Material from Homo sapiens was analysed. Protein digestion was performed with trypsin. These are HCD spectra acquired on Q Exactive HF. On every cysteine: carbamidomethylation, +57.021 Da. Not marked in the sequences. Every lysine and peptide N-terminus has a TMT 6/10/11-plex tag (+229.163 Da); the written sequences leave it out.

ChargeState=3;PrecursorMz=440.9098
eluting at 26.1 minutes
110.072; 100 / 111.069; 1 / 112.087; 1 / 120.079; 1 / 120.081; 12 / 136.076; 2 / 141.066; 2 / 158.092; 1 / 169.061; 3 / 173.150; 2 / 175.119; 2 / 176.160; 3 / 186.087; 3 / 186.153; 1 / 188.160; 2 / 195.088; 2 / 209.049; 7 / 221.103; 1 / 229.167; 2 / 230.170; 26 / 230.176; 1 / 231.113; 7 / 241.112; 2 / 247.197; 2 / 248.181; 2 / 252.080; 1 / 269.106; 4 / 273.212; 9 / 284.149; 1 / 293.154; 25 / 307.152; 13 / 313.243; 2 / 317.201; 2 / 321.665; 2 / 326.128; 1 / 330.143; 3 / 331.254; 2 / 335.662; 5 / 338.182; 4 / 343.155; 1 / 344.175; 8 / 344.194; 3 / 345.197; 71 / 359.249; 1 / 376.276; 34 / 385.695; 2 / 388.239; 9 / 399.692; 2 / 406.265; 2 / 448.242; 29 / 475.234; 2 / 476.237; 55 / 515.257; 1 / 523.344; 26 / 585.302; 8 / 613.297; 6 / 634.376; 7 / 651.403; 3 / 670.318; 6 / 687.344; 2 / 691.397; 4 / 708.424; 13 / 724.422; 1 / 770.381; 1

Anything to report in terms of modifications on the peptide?
No, there is none to report.

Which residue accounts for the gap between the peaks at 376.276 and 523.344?
Observed 147.068, residue mass 147.068, matched to phenylalanine (F).

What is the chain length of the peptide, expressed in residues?
7 residues.

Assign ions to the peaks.
- 376.276: y1
- 523.344: y2
- 651.403: y3
- 708.424: y4
- 345.197: b1
- 476.237: b2
- 613.297: b3
- 307.152: b3^2
- 670.318: b4
- 335.662: b4^2
- 399.692: b5^2
- 359.249: y1-17
- 634.376: y3-17
- 691.397: y4-17
- 317.201: a1
- 448.242: a2
- 585.302: a3
- 158.092: internal GQ-28
- 186.087: internal GQ
- 195.088: internal HG
- 241.112: internal MH-28
- 269.106: internal MH
- 326.128: internal MHG
- 110.072: Imm-H
- 120.081: Imm-F
- 230.170: cleaved tag

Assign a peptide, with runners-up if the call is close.
DMHGQFK
Reliability: 0.99